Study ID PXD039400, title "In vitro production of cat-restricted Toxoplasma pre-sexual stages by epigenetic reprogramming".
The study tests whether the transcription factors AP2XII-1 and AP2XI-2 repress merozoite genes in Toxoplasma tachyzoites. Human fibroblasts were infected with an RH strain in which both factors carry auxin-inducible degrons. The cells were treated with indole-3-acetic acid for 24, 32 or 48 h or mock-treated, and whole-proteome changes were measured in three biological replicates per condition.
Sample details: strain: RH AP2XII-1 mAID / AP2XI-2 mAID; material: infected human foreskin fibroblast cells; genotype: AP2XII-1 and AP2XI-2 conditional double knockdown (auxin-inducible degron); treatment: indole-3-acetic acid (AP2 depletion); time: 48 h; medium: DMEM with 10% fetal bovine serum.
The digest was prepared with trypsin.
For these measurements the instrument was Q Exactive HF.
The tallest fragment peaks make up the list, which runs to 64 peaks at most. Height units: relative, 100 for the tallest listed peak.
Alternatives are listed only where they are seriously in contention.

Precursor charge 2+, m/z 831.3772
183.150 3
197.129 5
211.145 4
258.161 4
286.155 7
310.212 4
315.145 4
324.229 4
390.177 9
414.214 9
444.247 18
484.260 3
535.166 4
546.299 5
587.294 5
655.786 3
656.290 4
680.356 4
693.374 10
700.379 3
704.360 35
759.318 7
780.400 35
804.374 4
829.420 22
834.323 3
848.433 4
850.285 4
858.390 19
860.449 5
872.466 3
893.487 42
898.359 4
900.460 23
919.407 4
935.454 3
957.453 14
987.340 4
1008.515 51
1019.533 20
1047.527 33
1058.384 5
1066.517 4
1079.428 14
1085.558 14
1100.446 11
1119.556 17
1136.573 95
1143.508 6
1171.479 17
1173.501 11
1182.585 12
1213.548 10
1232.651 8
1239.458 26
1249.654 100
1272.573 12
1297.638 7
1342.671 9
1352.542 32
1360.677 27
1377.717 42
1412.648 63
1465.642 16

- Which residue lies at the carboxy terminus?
  Y, that is, tyrosine.

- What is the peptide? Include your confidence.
  VPLLC[+57.0215]C[+57.0215]DVWEHAY (0.99)

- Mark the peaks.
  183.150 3 ?
197.129 5 b2
211.145 4 ?
258.161 4 ?
286.155 7 ?
310.212 4 b3
315.145 4 ?
324.229 4 ?
390.177 9 y3
414.214 9 ?
444.247 18 ?
484.260 3 ?
535.166 4 ?
546.299 5 ?
587.294 5 ?
655.786 3 ?
656.290 4 ?
680.356 4 ?
693.374 10 ?
700.379 3 ?
704.360 35 ?
759.318 7 ?
780.400 35 ?
804.374 4 y6
829.420 22 ?
834.323 3 ?
848.433 4 ?
850.285 4 ?
858.390 19 b7
860.449 5 ?
872.466 3 ?
893.487 42 ?
898.359 4 ?
900.460 23 ?
919.407 4 y7
935.454 3 ?
957.453 14 b8
987.340 4 ?
1008.515 51 ?
1019.533 20 ?
1047.527 33 ?
1058.384 5 ?
1066.517 4 ?
1079.428 14 y8
1085.558 14 ?
1100.446 11 ?
1119.556 17 ?
1136.573 95 ?
1143.508 6 ?
1171.479 17 ?
1173.501 11 ?
1182.585 12 ?
1213.548 10 ?
1232.651 8 ?
1239.458 26 y9
1249.654 100 ?
1272.573 12 b10
1297.638 7 ?
1342.671 9 ?
1352.542 32 y10
1360.677 27 ?
1377.717 42 ?
1412.648 63 ?
1465.642 16 y11

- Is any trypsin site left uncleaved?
  Zero.

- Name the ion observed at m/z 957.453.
  The annotation at m/z 957.453 is b8, which stands for the first 8 residues (VPLLCCDV), charge 1+.

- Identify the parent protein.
  Superoxide dismutase [Fe] (BN1205_101430, A0A0F7VAX6, Toxoplasma gondii), residues 240 to 252 (not unique: other genes encoding it, 1).